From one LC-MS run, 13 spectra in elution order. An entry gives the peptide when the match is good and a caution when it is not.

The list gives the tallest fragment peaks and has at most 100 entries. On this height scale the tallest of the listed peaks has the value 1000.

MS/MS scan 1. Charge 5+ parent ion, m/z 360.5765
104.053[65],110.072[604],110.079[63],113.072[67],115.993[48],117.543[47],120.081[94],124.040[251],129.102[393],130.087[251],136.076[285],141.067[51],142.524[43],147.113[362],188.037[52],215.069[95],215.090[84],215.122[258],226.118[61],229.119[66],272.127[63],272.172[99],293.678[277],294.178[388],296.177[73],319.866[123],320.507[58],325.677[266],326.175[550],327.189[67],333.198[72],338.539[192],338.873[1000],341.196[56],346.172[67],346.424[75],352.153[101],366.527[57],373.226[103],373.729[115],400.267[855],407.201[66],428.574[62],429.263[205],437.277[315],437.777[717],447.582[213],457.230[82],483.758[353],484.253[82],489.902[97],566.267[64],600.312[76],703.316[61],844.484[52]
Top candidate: no reliable match
Precursor neutral mass: 1797.846 Da

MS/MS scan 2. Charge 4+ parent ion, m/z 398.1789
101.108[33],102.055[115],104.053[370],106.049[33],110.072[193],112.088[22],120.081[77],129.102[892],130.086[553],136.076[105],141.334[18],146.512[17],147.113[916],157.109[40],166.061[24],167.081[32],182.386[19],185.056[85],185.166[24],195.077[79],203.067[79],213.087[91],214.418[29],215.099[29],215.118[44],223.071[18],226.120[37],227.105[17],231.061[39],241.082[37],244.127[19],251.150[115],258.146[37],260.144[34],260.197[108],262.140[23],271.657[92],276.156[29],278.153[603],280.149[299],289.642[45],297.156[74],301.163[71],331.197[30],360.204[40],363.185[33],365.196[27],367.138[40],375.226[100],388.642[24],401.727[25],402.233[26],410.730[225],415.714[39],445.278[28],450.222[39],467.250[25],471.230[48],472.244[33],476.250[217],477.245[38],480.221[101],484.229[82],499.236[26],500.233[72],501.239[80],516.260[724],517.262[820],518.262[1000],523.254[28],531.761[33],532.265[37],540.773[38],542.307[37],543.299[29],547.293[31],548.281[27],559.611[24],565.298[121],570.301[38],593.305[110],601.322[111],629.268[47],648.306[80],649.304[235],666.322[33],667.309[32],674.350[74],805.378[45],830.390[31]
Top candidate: unknown
Precursor neutral mass: 1588.686 Da

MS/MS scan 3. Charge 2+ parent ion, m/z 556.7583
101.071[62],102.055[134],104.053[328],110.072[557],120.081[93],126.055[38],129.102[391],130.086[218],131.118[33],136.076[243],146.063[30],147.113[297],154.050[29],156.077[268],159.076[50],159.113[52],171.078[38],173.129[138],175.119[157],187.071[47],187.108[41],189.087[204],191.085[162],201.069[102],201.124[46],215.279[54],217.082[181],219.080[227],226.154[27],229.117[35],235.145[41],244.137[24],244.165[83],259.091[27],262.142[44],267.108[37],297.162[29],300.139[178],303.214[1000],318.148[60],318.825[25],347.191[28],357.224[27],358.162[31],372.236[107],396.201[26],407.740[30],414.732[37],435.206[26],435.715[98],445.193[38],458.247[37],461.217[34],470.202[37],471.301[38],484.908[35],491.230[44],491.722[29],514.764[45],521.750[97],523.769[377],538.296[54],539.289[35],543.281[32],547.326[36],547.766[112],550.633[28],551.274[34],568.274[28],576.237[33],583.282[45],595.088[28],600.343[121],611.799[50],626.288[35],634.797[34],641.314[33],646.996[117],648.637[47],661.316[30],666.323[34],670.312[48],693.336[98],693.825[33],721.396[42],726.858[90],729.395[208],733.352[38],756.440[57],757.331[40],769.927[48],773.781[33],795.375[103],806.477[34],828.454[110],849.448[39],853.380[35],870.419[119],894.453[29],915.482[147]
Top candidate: no confident match
Precursor neutral mass: 1111.502 Da

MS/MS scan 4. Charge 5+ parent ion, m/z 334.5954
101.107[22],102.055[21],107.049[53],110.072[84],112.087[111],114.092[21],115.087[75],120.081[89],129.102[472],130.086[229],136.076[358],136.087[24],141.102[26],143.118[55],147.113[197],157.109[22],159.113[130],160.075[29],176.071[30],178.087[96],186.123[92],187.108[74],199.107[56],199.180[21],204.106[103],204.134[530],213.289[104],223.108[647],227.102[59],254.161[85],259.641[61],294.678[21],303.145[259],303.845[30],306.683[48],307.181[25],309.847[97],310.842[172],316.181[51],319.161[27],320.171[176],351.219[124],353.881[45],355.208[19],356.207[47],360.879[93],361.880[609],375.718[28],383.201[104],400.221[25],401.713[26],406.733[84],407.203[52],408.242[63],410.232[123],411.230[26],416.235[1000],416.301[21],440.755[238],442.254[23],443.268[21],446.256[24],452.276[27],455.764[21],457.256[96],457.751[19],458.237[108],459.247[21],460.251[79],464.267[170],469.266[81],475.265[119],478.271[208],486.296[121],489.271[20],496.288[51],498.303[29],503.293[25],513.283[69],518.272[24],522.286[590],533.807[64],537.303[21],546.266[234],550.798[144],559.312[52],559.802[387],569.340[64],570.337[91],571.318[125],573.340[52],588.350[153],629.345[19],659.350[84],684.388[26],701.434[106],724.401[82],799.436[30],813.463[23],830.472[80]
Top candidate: not identified
Precursor neutral mass: 1667.941 Da
Some peaks fit a peptide that may have been co-isolated: SYRPELIRDGK [z=4] - y1+ = 147.113 | y2+ = 204.134 | y3+ = 319.161 | b3+ = 407.203 | y4+ = 475.265 | y5+ = 588.350 | y6+ = 701.434 | y7+ = 830.472

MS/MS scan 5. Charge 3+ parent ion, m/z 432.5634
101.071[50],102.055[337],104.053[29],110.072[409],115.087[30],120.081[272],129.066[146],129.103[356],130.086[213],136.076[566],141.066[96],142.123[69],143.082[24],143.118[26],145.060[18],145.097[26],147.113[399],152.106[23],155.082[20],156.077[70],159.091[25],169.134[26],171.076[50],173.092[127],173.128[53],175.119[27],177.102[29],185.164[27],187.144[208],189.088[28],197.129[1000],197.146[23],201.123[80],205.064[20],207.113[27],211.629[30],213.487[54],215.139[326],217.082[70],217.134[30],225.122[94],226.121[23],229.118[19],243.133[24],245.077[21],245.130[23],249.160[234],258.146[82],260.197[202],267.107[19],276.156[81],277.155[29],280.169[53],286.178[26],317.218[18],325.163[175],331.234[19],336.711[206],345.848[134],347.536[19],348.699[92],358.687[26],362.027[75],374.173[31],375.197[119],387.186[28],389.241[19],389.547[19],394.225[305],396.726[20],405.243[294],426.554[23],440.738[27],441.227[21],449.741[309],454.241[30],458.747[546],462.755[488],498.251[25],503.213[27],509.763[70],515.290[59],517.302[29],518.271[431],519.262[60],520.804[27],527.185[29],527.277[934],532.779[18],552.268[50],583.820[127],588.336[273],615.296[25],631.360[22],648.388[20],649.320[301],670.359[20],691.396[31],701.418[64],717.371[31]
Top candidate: none found
Precursor neutral mass: 1294.668 Da

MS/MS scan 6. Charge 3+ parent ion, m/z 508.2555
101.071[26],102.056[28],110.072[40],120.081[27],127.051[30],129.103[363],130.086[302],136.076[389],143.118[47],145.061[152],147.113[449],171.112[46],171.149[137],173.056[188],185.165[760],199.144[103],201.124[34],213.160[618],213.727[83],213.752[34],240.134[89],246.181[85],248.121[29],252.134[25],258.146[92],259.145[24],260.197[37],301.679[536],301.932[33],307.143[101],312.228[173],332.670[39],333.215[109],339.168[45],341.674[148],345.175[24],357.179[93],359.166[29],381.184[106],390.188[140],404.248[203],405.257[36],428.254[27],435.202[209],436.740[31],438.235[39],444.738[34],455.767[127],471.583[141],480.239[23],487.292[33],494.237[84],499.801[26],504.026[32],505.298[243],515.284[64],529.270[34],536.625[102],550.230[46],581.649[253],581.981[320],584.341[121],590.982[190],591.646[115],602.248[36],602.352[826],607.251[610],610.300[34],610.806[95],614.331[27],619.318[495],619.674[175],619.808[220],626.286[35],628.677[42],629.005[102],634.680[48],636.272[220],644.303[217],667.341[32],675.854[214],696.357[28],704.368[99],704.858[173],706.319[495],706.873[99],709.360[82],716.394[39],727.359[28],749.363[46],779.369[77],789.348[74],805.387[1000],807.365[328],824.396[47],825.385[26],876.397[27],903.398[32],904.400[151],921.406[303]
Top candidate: unassigned
Precursor neutral mass: 1521.745 Da

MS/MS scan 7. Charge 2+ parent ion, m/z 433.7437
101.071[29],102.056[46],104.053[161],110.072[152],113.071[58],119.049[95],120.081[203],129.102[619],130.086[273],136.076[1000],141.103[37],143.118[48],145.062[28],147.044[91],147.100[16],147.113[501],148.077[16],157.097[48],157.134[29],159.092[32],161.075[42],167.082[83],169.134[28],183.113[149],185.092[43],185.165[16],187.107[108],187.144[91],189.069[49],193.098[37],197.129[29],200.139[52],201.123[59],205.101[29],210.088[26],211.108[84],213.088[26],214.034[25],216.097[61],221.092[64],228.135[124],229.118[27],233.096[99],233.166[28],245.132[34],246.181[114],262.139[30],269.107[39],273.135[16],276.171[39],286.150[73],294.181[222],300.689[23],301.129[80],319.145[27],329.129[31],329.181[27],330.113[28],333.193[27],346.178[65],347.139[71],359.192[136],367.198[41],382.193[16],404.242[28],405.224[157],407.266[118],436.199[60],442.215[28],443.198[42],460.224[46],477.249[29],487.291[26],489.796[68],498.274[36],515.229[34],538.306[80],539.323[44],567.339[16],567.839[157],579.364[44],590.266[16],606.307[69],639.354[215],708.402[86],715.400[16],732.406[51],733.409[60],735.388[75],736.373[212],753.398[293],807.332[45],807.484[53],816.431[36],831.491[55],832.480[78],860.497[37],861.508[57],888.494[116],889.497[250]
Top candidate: LNTMLFK - very high
Molecular formula: C40H67N9O10S | Calculated mass: 865.4732 Da | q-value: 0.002 | Precursor neutral mass: 865.473 Da | Residues whose order the peaks leave open: none
Assignments: Imm-M = 104.053 | Imm-F = 120.081 | y1-H2O+ = 129.102 | y1-NH3+ = 130.086 | y1+ = 147.113 | a2+ = 200.139 | b2-NH3+ = 211.108 | b2+ = 228.135 | y2-H2O+ = 276.171 | y2+ = 294.181 | internal NTM-H2O = 329.129 | b3+ = 329.181 | internal TML = 346.178 | internal NTM = 347.139 | y3+ = 407.266 | b4-H2O+ = 442.215 | b4-NH3+ = 443.198 | b4+ = 460.224 | y4+ = 538.306 | y5+ = 639.354 | y6-H2O+ = 735.388 | y6-NH3+ = 736.373 | y6+ = 753.398

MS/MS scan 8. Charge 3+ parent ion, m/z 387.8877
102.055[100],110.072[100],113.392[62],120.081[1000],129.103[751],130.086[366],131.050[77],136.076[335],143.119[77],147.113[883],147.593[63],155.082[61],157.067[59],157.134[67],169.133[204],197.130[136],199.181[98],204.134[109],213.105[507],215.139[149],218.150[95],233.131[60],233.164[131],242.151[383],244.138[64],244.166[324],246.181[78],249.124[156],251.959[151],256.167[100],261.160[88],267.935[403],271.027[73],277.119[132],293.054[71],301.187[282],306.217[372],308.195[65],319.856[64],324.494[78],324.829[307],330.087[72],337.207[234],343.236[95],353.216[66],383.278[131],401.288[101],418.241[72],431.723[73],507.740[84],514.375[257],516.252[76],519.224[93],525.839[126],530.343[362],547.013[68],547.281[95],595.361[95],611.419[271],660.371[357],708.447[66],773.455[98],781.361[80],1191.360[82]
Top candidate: RLIFIDCPGK - high
Molecular formula: C53H88N14O13S | Calculated mass: 1160.6376 Da | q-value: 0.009 | Precursor neutral mass: 1160.641 Da | Residues whose order the peaks leave open: R1-I3, D6-C7
Assignments: Imm-F = 120.081 | y1-H2O+ = 129.103 | y1-NH3+ = 130.086 | y1+ = 147.113 | y2+ = 204.134 | y3+ = 301.187 | b3+ = 383.278 | y5+ = 519.224 | b4+ = 530.343

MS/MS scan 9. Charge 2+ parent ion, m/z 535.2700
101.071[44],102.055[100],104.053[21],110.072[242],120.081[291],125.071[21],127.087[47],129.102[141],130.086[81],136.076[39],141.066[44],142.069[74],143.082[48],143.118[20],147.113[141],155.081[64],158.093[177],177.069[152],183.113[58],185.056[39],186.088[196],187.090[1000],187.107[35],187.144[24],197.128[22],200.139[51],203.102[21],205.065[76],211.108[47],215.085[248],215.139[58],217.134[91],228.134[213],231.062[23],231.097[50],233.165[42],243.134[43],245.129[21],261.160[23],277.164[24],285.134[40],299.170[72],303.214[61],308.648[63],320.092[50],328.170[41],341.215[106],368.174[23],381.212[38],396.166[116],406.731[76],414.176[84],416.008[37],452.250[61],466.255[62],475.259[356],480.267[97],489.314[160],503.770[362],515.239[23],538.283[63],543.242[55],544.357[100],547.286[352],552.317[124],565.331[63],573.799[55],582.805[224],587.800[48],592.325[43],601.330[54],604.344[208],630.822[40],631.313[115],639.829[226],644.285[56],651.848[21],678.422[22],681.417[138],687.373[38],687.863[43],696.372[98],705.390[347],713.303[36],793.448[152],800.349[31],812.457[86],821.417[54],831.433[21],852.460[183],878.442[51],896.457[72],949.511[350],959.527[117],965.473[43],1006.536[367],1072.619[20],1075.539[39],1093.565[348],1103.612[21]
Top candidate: unknown
Precursor neutral mass: 1068.525 Da
Some peaks fit a peptide that may have been co-isolated: EFHFTSSTEIFMHQLRK [z=4] - y1+ = 147.113 | y2+ = 303.214 | b3+ = 414.176 | y4+ = 544.357 | y5+ = 681.417 | y6+ = 812.457 | y7+ = 959.527

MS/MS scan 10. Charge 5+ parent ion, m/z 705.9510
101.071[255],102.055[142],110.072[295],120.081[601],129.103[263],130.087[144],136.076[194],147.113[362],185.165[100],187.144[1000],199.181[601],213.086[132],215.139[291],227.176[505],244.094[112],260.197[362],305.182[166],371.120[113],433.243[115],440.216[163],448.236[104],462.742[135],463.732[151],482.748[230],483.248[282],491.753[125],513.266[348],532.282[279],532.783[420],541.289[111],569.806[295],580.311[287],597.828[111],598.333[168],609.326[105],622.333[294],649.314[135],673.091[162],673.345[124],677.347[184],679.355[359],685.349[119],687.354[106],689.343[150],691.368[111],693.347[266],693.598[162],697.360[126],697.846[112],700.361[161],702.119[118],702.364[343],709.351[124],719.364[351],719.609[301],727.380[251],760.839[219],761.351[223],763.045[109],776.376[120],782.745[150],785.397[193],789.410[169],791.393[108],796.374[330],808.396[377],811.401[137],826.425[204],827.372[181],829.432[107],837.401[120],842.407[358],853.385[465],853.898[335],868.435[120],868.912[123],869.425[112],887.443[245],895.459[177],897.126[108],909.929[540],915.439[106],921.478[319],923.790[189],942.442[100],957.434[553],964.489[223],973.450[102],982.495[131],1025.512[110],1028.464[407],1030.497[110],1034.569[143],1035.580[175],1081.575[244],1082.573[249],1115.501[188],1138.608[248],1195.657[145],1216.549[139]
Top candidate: unidentified
Precursor neutral mass: 3524.719 Da

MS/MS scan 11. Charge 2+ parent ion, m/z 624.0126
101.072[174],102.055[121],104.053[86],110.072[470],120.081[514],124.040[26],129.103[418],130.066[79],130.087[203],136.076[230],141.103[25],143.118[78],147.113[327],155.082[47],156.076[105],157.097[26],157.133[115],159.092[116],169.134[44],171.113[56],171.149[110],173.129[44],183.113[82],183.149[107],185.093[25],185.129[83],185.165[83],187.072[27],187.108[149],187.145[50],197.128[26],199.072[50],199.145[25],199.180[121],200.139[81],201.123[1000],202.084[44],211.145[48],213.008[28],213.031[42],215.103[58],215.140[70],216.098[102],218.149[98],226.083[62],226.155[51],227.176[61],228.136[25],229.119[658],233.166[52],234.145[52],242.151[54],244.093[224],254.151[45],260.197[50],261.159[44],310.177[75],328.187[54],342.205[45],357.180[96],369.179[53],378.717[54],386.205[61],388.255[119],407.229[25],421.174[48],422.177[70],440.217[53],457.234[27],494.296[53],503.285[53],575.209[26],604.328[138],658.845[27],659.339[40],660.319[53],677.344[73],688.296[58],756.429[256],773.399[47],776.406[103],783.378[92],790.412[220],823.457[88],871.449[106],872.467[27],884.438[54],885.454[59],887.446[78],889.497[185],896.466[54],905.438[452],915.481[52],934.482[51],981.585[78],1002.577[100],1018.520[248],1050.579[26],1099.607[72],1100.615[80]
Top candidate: unidentified
Precursor neutral mass: 1246.011 Da

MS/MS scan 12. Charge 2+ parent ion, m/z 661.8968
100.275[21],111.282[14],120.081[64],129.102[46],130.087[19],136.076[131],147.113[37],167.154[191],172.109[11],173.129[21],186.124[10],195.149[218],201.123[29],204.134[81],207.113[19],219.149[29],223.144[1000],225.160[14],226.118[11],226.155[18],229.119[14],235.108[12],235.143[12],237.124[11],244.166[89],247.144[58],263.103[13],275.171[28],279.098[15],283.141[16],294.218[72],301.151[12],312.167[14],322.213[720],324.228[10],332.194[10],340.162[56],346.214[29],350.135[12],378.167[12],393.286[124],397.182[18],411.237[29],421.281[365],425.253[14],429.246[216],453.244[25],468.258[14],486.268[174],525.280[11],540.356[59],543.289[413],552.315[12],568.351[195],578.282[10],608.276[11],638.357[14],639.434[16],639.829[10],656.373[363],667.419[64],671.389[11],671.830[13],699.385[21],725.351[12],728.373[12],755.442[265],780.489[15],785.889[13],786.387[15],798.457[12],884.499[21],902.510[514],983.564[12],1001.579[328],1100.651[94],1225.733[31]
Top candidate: no reliable match
Precursor neutral mass: 1321.779 Da

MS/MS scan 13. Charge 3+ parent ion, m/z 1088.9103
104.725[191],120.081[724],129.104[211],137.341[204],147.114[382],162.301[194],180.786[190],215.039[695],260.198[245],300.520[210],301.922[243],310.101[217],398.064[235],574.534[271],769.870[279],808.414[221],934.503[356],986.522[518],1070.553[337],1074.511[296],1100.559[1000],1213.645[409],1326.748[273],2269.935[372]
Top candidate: unassigned
Precursor neutral mass: 3263.709 Da

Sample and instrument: The material is from Mus musculus. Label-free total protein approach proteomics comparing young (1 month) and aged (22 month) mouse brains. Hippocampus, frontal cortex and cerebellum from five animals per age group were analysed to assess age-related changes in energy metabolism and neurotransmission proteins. Experimental condition: strain: C57BL/10J; extract: SDS lysate, MED FASP LysC and trypsin digest. The peptides result from digestion with trypsin. The instrument in this experiment was Q Exactive HF; ions were fragmented by HCD.